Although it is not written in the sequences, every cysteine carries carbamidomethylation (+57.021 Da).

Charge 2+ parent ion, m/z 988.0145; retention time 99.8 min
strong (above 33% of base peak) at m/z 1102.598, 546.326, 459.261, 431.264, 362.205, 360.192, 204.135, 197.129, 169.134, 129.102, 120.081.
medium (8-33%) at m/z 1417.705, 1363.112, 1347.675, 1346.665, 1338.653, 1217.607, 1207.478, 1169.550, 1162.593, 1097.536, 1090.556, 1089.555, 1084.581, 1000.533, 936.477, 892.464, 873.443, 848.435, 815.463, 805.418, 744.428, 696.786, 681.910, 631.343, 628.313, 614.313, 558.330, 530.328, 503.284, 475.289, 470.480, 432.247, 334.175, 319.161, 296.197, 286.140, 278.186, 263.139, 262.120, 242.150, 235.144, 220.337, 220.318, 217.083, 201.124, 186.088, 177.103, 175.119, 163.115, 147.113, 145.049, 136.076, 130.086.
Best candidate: VPVYVAEDPISCVALGTGK [99%]
Formula: C88H143N21O28S
Mass error: +0.6 ppm
Share of listed intensity explained: 64%
Bonds covered: 13 of 18
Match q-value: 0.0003
Order taken from the database: V1-P2, E7-D8, P9-I10, C12-V13, G16-T17
Assigned peaks: y1-18 129.102, y1-17 130.086, Y immonium 136.076, y1 147.113, a2 169.134, b2 197.129, internal IS 201.124, y2 204.135, internal VY-28 235.144, internal ALG 242.150, internal VY 263.139, b3-18 278.186, b3 296.197, internal YVA 334.175, internal PVY 360.192, y4 362.205, a4 431.264, b4 459.261, y5 475.289, y6 546.326, b5 558.330, internal PISCVA 628.313, y8 805.418, b8 873.443, y9 892.464, y11-18 1084.581, y11 1102.598, y13 1346.665, y13 iso1 1347.675, y14 1417.705

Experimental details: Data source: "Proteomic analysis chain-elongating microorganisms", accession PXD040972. Sample details: organism: Clostridium kluyveri-dominated enrichment culture; material: cell pellet; medium: mineral medium. The digestion used trypsin. Instrument used: Q Exactive. Fragmentation used: HCD.